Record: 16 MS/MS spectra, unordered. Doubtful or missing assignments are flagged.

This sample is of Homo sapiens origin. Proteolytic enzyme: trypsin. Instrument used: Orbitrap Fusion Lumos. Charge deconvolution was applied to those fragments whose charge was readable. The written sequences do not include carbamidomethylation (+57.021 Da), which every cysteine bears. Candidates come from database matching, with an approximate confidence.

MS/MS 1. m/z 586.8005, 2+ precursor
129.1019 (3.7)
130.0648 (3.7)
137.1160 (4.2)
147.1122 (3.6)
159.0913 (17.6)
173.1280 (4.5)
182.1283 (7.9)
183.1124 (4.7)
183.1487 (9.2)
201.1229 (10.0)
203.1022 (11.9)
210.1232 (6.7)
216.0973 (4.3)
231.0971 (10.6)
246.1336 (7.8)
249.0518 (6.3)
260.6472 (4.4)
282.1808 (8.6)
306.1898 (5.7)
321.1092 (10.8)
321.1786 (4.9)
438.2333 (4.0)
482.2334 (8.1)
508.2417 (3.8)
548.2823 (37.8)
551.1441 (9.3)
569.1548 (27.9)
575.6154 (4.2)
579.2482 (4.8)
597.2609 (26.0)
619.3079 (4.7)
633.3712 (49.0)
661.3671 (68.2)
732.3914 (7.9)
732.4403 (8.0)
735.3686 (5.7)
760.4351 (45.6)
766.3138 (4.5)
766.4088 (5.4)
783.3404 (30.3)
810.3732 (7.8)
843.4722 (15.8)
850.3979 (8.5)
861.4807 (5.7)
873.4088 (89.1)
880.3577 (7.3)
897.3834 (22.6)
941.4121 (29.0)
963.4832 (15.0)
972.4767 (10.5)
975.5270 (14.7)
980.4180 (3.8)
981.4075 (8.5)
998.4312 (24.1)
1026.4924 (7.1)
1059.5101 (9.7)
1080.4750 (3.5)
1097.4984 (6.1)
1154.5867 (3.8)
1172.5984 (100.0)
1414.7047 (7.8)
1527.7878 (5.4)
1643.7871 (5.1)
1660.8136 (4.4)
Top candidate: ISVPEDVYDK(+8)
Certainty: about even
Peaks accounted for: 1172.5984 is p, 873.4088 is y7, 972.4767 is y8, 201.1229 is b2, 1059.5101 is y9, 282.1808 is b3-H2O, 183.1124 is b2-H2O, 173.1280 is a2, 137.1160 is y1-H2O

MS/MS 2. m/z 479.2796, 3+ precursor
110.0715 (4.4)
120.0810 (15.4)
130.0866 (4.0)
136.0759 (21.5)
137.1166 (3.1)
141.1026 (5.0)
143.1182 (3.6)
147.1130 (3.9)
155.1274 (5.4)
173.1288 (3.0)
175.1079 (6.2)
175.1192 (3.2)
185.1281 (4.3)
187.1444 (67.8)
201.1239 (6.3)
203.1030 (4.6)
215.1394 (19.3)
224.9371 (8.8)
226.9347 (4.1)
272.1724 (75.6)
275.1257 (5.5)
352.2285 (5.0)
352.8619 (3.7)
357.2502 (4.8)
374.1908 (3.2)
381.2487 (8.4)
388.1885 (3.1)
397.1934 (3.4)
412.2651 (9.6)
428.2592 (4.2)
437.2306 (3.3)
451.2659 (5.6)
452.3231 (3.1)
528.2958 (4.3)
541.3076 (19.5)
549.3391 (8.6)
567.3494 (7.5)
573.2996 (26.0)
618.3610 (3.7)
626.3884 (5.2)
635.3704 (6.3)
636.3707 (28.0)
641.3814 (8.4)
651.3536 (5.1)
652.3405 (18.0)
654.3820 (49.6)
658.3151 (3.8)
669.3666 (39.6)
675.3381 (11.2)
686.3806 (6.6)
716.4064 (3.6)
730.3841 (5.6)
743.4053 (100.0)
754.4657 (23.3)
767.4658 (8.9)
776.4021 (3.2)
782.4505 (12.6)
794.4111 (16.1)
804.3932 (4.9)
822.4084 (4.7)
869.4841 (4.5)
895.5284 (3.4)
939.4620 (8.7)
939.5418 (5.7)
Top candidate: R(+10)LTVSSLQESGLK(+8)
Certainty: almost certain
PTMs: a heavy SILAC label on R1 and a heavy SILAC label on K13
Calculated monoisotopic mass: 1434.8161 Da
Matched intensity: 31%
Peaks accounted for: 654.3820 is b6, 669.3666 is y6, 636.3707 is b6-H2O, 541.3076 is y5, 652.3405 is y6-NH3, 782.4505 is y7, 412.2651 is y4, 767.4658 is b7, 549.3391 is b5-H2O, 381.2487 is b3, 567.3494 is b5, 155.1274 is y1, 626.3884 is a6, 651.3536 is y6-H2O, 869.4841 is y8, 528.2958 is y10^2, 895.5284 is b8, 137.1166 is y1-H2O

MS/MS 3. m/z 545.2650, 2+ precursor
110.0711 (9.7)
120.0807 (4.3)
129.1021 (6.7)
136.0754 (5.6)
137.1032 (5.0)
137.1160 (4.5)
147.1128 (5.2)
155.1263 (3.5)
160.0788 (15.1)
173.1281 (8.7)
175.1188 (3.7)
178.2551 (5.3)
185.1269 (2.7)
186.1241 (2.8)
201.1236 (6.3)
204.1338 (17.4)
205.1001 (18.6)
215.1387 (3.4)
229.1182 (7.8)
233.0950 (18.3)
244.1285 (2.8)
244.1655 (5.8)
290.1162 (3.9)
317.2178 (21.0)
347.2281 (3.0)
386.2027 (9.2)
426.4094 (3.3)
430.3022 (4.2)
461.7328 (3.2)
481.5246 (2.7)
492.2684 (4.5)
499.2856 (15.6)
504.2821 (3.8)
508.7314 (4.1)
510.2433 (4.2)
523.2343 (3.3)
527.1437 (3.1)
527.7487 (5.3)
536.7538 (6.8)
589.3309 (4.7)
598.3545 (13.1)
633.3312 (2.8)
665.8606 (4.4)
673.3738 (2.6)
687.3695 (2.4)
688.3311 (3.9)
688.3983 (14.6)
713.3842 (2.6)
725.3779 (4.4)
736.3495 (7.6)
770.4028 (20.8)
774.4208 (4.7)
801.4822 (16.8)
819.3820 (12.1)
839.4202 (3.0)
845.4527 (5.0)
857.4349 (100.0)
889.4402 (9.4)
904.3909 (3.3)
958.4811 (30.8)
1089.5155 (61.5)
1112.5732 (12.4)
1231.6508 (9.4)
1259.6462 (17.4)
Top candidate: MTSGDVLSNR(+10)
Certainty: almost certain
PTMs: a heavy SILAC label on R10
Calculated monoisotopic mass: 1088.5160 Da
Matched intensity: 48%
Peaks accounted for: 857.4349 is y8, 1089.5155 is p, 958.4811 is y9, 770.4028 is y7, 205.1001 is a2, 233.0950 is b2, 499.2856 is y4, 598.3545 is y5, 386.2027 is y3, 536.7538 is p-NH3^2, 839.4202 is y8-H2O, 185.1269 is y1, 713.3842 is y6

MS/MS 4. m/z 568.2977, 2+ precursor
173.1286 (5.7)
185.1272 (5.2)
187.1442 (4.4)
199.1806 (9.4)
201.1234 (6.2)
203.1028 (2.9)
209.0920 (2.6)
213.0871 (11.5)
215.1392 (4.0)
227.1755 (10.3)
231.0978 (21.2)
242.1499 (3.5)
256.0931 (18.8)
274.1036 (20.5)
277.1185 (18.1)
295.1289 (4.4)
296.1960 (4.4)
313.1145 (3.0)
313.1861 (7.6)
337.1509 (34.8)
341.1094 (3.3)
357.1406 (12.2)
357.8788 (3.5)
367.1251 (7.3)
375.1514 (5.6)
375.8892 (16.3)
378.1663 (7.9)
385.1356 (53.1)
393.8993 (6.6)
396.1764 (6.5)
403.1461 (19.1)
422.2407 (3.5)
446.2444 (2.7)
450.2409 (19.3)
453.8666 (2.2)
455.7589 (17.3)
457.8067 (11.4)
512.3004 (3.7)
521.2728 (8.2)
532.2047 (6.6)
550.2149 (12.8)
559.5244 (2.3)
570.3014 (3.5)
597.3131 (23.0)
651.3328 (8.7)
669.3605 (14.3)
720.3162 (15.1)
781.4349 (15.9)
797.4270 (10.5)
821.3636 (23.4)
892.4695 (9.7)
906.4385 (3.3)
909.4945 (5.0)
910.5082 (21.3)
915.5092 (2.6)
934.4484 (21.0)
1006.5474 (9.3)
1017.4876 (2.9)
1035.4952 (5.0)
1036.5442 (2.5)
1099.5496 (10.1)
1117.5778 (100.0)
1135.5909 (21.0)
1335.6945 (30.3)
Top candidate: EPQLAFHQR(+10)
Certainty: almost certain
PTMs: a heavy SILAC label on R9
Calculated monoisotopic mass: 1134.5810 Da
Matched intensity: 23%
Peaks accounted for: 337.1509 is b3-H2O, 597.3131 is y4, 934.4484 is b8-NH3, 1135.5909 is p, 450.2409 is y3, 781.4349 is y6, 892.4695 is y7-NH3, 1006.5474 is y8, 521.2728 is b5-H2O, 313.1861 is y2, 185.1272 is y1, 909.4945 is y7, 209.0920 is b2-H2O

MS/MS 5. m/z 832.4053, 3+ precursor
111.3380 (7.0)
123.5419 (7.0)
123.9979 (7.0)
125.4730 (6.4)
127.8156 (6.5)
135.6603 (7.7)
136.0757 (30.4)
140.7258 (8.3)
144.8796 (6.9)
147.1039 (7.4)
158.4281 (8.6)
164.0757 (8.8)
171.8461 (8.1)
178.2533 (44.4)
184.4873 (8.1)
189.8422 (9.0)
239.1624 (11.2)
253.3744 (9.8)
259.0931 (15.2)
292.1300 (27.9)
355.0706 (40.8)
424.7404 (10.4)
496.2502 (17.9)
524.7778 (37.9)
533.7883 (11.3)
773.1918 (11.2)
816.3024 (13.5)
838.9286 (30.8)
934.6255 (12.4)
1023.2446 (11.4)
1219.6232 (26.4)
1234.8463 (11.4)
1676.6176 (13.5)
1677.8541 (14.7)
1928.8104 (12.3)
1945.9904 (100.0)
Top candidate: EEYQPATPGLGMFVEVK(+8)DPEDK(+8)
Certainty: about even
Peaks accounted for: 1945.9904 is y18, 838.9286 is y15^2, 136.0757 is Y immonium, 496.2502 is y4, 259.0931 is b2

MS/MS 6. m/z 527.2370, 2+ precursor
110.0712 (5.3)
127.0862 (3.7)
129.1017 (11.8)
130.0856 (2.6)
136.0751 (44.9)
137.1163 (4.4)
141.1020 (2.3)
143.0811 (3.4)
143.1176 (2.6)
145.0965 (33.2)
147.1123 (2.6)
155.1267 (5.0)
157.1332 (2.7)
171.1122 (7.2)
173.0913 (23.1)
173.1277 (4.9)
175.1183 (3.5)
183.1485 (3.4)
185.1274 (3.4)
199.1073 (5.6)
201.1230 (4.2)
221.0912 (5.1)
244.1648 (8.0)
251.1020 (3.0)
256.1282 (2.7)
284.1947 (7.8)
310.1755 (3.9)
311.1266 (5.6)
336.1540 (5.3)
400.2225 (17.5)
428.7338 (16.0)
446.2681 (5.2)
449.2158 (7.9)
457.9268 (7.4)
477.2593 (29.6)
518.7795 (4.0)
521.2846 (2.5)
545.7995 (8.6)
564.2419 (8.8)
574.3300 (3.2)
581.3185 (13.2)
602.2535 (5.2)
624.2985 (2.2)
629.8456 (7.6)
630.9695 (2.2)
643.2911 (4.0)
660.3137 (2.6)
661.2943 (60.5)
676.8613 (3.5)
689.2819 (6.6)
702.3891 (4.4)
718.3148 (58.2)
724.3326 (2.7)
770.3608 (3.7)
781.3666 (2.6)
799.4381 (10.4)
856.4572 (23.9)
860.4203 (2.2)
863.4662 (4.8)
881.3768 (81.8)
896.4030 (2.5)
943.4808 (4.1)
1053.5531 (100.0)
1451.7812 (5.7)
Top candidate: TAYGPN(deam)GMNK
Certainty: almost certain
PTMs: deamidation on N6
Calculated monoisotopic mass: 1052.4597 Da
Matched intensity: 46%
Peaks accounted for: 881.3768 is y8, 661.2943 is y6, 718.3148 is y7, 136.0751 is Y immonium, 145.0965 is a2, 173.0913 is b2, 129.1017 is y1-H2O, 564.2419 is y5, 449.2158 is y4, 336.1540 is b3, 221.0912 is internal YG, 130.0856 is y1-NH3, 147.1123 is y1

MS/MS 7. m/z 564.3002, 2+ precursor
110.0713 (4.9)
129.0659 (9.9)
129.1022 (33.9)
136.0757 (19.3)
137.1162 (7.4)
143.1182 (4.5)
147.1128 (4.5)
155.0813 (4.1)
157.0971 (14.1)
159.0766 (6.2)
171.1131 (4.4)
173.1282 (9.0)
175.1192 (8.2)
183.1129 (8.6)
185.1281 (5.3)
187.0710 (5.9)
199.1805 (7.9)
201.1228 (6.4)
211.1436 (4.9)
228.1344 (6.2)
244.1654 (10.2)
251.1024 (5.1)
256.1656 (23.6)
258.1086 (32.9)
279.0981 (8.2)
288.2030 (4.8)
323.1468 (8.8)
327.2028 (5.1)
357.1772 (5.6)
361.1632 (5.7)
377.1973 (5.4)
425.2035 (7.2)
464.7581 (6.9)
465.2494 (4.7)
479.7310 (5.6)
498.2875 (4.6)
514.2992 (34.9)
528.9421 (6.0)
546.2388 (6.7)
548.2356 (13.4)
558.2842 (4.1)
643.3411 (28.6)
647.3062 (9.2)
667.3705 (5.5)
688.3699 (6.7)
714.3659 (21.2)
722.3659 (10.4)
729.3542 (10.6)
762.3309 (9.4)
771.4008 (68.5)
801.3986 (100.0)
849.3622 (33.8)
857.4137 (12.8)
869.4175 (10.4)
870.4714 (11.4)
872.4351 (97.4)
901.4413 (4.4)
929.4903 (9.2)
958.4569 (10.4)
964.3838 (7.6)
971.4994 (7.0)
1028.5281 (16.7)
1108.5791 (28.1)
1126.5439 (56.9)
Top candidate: VGVASSEELAR(+10)
Certainty: almost certain
PTMs: a heavy SILAC label on R11
Calculated monoisotopic mass: 1126.5858 Da
Matched intensity: 35%
Peaks accounted for: 801.3986 is y7, 872.4351 is b9, 129.1022 is a2, 256.1656 is b3, 714.3659 is y6, 1028.5281 is y10, 157.0971 is b2, 971.4994 is y9, 228.1344 is internal GVA, 185.1281 is y1, 327.2028 is b4, 498.2875 is y4

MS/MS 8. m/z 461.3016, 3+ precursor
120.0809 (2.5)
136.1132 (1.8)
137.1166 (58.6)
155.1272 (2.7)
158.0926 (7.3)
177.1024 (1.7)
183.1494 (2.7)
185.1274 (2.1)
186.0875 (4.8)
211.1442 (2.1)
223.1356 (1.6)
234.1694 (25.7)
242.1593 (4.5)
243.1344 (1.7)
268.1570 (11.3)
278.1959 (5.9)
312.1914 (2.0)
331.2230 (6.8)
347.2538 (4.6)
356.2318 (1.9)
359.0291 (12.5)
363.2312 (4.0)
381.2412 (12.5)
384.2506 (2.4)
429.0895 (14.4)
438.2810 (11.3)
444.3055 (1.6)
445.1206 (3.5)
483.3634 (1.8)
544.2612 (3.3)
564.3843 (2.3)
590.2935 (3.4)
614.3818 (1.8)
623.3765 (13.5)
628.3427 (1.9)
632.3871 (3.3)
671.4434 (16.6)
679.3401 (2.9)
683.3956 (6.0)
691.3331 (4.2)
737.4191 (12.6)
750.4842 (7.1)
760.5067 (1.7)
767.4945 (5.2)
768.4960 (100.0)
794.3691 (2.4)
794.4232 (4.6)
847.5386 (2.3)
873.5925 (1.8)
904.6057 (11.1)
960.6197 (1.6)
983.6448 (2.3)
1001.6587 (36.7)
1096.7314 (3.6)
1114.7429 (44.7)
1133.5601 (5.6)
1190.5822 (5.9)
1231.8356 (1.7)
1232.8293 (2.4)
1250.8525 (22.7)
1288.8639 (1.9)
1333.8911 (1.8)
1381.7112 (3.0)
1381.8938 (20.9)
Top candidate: MK(+8)LPK(+8)PPK(+8)PVSK(+8)
Certainty: almost certain
PTMs: a heavy SILAC label on K2, a heavy SILAC label on K5, a heavy SILAC label on K8 and a heavy SILAC label on K12
Calculated monoisotopic mass: 1380.8833 Da
Matched intensity: 73%
Peaks accounted for: 768.4960 is y7, 137.1166 is y1-H2O, 1114.7429 is y10, 1001.6587 is y9, 234.1694 is internal PK(+8), 1250.8525 is y11, 1381.8938 is p, 671.4434 is y6, 381.2412 is b3, 438.2810 is y4, 268.1570 is b2, 904.6057 is y8, 750.4842 is y7-H2O, 331.2230 is internal PK(+8)P, 347.2538 is internal K(+8)LP, 242.1593 is y2, 363.2312 is b3-H2O, 1096.7314 is y10-H2O, 183.1494 is internal LP-CO, 155.1272 is y1, 983.6448 is y9-H2O, 564.3843 is internal PK(+8)PPK(+8), 211.1442 is internal LP, 356.2318 is b6^2, 483.3634 is internal K(+8)LPK(+8), 444.3055 is internal LPK(+8)P

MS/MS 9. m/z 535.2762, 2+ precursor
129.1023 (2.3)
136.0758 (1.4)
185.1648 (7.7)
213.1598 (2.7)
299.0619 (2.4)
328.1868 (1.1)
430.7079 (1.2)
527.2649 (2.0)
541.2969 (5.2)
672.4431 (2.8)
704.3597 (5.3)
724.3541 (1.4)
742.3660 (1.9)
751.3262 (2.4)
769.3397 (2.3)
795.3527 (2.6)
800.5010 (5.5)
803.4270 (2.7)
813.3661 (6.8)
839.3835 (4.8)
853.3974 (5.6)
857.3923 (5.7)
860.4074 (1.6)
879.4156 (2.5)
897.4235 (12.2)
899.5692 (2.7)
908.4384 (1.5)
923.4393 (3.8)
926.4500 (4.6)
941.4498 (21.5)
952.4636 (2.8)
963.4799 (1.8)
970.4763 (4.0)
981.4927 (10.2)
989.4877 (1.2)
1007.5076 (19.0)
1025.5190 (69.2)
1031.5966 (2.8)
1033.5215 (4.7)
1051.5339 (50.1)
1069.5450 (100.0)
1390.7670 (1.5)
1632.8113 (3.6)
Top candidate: VLDELTLTK with a calcium ion in place of two protons (+37.947 Da); the site is not settled
Certainty: about even
Peaks accounted for: 1069.5450 is p, 185.1648 is a2, 857.3923 is y7, 839.3835 is y7-H2O, 970.4763 is y8, 923.4393 is b8, 952.4636 is y8-H2O, 213.1598 is b2, 129.1023 is y1-H2O, 742.3660 is y6, 724.3541 is y6-H2O, 328.1868 is b3

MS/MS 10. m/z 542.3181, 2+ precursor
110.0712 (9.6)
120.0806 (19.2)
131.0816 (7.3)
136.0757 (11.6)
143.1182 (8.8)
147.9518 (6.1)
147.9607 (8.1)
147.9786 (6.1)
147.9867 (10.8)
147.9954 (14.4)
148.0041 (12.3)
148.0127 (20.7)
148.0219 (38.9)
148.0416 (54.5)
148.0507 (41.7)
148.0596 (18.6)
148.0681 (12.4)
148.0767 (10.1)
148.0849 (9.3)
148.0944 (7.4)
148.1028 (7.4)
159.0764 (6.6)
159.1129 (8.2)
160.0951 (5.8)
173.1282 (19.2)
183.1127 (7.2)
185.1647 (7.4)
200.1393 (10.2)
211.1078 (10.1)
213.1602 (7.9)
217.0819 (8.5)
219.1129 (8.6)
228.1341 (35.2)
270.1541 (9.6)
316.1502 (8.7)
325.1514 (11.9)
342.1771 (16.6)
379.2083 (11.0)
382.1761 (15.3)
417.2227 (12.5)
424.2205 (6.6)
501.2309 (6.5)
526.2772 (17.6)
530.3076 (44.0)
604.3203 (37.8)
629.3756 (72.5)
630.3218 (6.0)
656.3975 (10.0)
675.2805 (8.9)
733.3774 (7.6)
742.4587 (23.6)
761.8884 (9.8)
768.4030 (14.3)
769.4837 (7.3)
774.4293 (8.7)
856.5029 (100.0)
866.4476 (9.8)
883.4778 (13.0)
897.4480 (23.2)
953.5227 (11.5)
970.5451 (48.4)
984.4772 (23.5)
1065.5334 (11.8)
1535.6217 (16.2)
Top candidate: LNNLVLFDK(+8)
Certainty: almost certain
PTMs: a heavy SILAC label on K9
Calculated monoisotopic mass: 1082.6215 Da
Matched intensity: 39%
Peaks accounted for: 856.5029 is y7, 629.3756 is y5, 970.5451 is y8, 530.3076 is y4, 228.1341 is b2, 742.4587 is y6, 120.0806 is F immonium, 342.1771 is b3, 417.2227 is y3, 325.1514 is b3-NH3, 953.5227 is y8-NH3, 200.1393 is a2, 211.1078 is b2-NH3, 270.1541 is y2

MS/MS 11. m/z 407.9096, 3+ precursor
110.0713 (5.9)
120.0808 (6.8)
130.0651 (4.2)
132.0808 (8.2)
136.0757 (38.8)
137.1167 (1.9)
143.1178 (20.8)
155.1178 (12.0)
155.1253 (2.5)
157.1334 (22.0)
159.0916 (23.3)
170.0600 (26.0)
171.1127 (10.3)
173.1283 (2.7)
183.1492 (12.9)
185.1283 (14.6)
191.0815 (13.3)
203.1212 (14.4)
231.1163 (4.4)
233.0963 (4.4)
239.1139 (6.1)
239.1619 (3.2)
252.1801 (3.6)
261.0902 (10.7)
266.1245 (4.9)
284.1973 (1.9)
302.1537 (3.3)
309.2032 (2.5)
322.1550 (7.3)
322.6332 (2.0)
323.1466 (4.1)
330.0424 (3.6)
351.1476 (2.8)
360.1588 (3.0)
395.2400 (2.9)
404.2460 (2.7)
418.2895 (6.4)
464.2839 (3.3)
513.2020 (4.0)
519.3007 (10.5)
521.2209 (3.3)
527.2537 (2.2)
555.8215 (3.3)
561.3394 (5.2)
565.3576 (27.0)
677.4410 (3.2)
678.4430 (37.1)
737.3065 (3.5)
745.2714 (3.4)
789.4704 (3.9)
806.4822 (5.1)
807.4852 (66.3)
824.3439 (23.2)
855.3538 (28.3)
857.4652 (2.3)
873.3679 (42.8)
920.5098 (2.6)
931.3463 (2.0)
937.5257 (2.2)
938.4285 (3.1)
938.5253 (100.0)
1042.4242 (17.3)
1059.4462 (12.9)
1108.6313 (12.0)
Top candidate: IAVMELFR(+10)PK(+8)
Certainty: almost certain
PTMs: a heavy SILAC label on R8 and a heavy SILAC label on K10
Calculated monoisotopic mass: 1220.7070 Da
Matched intensity: 53%
Peaks accounted for: 938.5253 is y7, 807.4852 is y6, 678.4430 is y5, 565.3576 is y4, 157.1334 is a2, 143.1178 is internal AV-CO, 185.1283 is b2, 203.1212 is internal VM-CO, 1108.6313 is y9, 261.0902 is internal ME, 519.3007 is y8^2, 171.1127 is internal AV, 120.0808 is F immonium, 418.2895 is y3, 233.0963 is internal ME-CO, 231.1163 is internal VM, 789.4704 is y6-H2O, 252.1801 is y2, 302.1537 is internal AVM, 360.1588 is internal VME, 395.2400 is y6-H2O^2, 404.2460 is y6^2, 920.5098 is y7-H2O, 155.1253 is y1, 284.1973 is b3, 137.1167 is y1-H2O

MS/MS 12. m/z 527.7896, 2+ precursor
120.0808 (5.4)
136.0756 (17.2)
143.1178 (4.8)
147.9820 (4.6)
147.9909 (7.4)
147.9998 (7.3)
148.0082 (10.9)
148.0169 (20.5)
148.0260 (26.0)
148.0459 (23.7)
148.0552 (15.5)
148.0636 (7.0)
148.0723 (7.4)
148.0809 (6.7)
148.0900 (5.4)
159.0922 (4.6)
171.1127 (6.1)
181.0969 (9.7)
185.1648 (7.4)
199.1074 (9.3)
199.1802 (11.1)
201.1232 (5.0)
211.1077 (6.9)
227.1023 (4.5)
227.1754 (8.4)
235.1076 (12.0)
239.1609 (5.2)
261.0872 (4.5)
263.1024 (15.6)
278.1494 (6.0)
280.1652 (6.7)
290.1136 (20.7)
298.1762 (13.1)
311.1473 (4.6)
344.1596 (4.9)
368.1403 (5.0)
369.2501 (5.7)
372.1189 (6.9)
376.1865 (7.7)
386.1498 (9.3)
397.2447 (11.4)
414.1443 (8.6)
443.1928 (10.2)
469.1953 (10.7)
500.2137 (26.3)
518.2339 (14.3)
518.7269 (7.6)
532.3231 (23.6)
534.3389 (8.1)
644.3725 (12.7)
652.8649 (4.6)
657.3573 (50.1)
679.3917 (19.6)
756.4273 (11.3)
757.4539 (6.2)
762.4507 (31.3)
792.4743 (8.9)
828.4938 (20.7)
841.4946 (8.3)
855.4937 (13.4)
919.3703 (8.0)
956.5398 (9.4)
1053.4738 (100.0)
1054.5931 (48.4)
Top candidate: DFLFPHLR(+10)
Certainty: about even
Peaks accounted for: 532.3231 is y4, 679.3917 is y5, 263.1024 is b2, 235.1076 is a2, 792.4743 is y6, 376.1865 is b3, 120.0808 is F immonium

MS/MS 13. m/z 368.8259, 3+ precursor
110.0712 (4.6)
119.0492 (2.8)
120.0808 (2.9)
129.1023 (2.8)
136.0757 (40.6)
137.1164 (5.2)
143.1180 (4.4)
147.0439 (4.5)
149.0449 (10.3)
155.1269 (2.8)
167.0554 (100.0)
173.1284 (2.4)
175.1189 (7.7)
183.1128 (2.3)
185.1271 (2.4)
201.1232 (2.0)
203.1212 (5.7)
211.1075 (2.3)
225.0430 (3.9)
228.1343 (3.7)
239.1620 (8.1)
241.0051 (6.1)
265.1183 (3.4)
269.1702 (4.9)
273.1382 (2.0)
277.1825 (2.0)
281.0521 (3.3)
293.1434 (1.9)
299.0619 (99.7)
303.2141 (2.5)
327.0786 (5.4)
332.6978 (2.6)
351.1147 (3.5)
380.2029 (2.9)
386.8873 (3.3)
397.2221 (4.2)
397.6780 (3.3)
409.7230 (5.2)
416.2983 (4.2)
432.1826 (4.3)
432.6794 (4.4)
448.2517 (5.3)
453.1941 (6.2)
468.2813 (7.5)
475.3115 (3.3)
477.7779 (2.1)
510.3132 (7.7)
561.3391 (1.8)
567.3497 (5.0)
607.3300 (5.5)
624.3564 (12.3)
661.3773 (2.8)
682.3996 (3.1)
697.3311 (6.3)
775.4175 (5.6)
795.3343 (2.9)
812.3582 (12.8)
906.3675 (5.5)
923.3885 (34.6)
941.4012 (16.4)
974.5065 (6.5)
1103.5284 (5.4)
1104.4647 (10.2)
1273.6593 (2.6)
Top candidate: YEDEINKR with a calcium ion in place of two protons (+37.947 Da); the site is not settled
Certainty: highly likely
Peaks accounted for: 136.0757 is Y immonium, 923.3885 is y7-H2O, 941.4012 is y7, 812.3582 is y6, 1104.4647 is p, 175.1189 is y1, 697.3311 is y5, 265.1183 is a2, 397.6780 is y6-H2O^2, 795.3343 is y6-NH3, 303.2141 is y2

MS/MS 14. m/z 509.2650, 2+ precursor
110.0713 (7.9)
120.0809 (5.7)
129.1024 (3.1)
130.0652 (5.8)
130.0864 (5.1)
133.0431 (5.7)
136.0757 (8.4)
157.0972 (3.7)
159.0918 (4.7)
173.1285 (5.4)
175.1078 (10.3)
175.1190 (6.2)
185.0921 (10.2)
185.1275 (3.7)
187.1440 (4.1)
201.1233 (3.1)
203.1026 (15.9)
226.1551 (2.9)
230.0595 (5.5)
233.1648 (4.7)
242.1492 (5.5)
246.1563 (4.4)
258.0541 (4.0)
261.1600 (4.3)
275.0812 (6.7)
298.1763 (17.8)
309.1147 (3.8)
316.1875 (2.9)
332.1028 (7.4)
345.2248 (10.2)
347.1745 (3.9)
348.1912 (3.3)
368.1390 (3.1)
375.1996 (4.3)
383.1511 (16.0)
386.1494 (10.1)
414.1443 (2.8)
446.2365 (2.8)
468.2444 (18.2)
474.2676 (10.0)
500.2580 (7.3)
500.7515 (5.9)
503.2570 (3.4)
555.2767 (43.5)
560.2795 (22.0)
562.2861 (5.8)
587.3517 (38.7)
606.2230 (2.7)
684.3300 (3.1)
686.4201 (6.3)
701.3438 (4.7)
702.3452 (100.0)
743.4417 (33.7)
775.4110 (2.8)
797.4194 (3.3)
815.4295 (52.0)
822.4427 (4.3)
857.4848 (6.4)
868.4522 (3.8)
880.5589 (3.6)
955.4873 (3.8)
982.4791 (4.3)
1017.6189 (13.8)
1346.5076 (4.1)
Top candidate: TTIFSPEGR(+10)
Certainty: almost certain
PTMs: a heavy SILAC label on R9
Calculated monoisotopic mass: 1016.5166 Da
Matched intensity: 49%
Peaks accounted for: 702.3452 is y6, 815.4295 is y7, 555.2767 is y5, 468.2444 is y4, 298.1763 is b3-H2O, 203.1026 is b2, 175.1078 is a2, 185.0921 is b2-H2O, 500.2580 is p-H2O^2, 500.7515 is p-NH3^2, 120.0809 is F immonium, 242.1492 is y2, 233.1648 is internal IF-CO, 261.1600 is internal IF, 185.1275 is y1, 797.4194 is y7-H2O, 348.1912 is internal IFS, 684.3300 is y6-H2O, 316.1875 is b3

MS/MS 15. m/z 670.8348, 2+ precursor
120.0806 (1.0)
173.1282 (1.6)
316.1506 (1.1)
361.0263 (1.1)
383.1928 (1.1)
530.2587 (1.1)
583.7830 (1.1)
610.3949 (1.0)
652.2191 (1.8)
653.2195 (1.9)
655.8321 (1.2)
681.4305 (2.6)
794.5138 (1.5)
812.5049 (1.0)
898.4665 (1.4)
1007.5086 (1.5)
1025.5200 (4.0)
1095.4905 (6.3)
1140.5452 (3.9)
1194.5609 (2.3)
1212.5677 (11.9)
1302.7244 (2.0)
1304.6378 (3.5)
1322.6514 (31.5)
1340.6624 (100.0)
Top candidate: SLDLDSIIAEVK and a calcium ion in place of two protons (+37.947 Da), position not fixed by the fragments
Certainty: about even
Peaks accounted for: 1340.6624 is p, 1095.4905 is b10, 1025.5200 is y9, 1140.5452 is y10, 1194.5609 is b11, 173.1282 is a2, 1007.5086 is y9-H2O, 316.1506 is b3

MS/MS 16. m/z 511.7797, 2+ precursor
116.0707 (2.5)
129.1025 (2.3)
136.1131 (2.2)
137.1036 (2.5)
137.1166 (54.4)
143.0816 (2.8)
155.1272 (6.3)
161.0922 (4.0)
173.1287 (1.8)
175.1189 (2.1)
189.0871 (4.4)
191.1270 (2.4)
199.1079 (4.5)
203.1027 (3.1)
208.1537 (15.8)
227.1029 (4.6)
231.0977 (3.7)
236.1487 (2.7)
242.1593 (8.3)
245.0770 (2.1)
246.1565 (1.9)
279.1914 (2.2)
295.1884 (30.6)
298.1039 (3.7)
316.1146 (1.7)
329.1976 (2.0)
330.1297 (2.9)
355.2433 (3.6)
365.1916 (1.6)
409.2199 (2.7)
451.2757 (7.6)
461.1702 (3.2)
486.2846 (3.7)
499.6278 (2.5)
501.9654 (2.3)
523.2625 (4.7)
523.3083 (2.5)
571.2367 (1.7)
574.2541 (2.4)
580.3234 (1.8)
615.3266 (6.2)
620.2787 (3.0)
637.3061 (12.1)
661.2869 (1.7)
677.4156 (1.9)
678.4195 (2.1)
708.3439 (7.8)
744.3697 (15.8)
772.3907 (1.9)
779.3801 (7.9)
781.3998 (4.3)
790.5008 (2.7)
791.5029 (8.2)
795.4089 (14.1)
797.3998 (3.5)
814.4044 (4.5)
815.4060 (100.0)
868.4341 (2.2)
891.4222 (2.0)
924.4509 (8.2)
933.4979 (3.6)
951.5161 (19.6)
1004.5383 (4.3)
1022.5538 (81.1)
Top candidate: AK(+8)AEEMLSK(+8)
Certainty: almost certain
PTMs: a heavy SILAC label on K2 and a heavy SILAC label on K9
Calculated monoisotopic mass: 1021.5449 Da
Matched intensity: 63%
Peaks accounted for: 815.4060 is y7, 1022.5538 is p, 137.1166 is y1-H2O, 951.5161 is y8, 208.1537 is b2, 744.3697 is y6, 242.1593 is y2, 155.1272 is y1, 615.3266 is y5, 781.3998 is b7, 486.2846 is y4, 355.2433 is y3, 933.4979 is y8-H2O, 797.3998 is y7-H2O, 461.1702 is internal AEEM, 330.1297 is internal AEE, 191.1270 is b2-NH3, 279.1914 is b3, 868.4341 is b8